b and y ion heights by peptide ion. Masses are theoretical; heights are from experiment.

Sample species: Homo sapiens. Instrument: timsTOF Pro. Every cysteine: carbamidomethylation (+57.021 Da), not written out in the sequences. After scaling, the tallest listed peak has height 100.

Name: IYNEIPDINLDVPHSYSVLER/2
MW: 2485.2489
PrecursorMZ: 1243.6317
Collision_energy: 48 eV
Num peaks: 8
391.198 100 b3
520.240 50 b4
633.324 94 b5
853.441 87 y7
958.488 57 b8
1301.648 53 y11
1528.775 10 y13
1641.859 39 y14

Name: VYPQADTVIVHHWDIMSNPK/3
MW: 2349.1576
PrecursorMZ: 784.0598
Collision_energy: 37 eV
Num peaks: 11
244.166 81 y2
263.139 99 b2
564.269 49 y9 2+
632.798 90 y10 2+
804.392 100 y7
896.446 78 y15 2+
931.965 49 y16 2+
990.471 33 y8
995.994 65 y17 2+
1044.520 81 y18 2+
1127.530 42 y9

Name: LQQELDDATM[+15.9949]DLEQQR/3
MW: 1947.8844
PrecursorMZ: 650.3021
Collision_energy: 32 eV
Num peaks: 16
242.150 73 b2
303.178 56 y2
431.236 7 y3
468.216 75 y7 2+
499.251 77 b4
560.279 87 y4
612.335 9 b5
673.363 52 y5
727.362 7 b6
788.390 100 y6
842.389 58 b7
913.426 56 b8
918.407 19 y15 2+
935.425 69 y7
1036.473 55 y8
1107.510 45 y9

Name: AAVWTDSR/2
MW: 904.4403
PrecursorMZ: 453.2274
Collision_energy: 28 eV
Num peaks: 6
262.151 19 y2
377.178 21 y3
478.226 21 y4
664.305 100 y5
763.373 48 y6
834.410 14 y7

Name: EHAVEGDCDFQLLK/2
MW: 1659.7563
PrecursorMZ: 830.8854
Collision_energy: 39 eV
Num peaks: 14
267.109 100 b2
338.146 49 b3
373.281 78 y3
437.214 27 b4
501.340 40 y4
566.257 41 b5
648.408 28 y5
923.466 31 y7
1013.363 27 b9
1095.514 35 y9
1224.557 55 y10
1288.490 22 b11
1323.625 45 y11
1394.662 34 y12

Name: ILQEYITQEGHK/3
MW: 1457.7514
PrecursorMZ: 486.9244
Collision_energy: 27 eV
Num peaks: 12
341.193 85 y3
470.236 37 y4
484.277 25 b4
552.770 72 y9 2+
598.294 37 y5
616.799 59 y10 2+
647.340 25 b5
656.830 100 b11 2+
699.342 63 y6
812.426 67 y7
975.489 37 y8
1104.532 24 y9

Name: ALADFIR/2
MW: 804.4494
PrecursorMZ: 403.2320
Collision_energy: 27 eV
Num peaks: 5
288.203 100 y2
435.271 68 y3
550.298 54 y4
621.336 98 y5
734.420 44 y6

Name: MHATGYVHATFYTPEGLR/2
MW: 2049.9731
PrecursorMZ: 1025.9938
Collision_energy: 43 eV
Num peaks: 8
269.107 70 b2
441.191 57 b4
571.320 75 y5
661.276 54 b6
760.345 50 b7
835.431 54 y7
897.404 100 b8
982.499 47 y8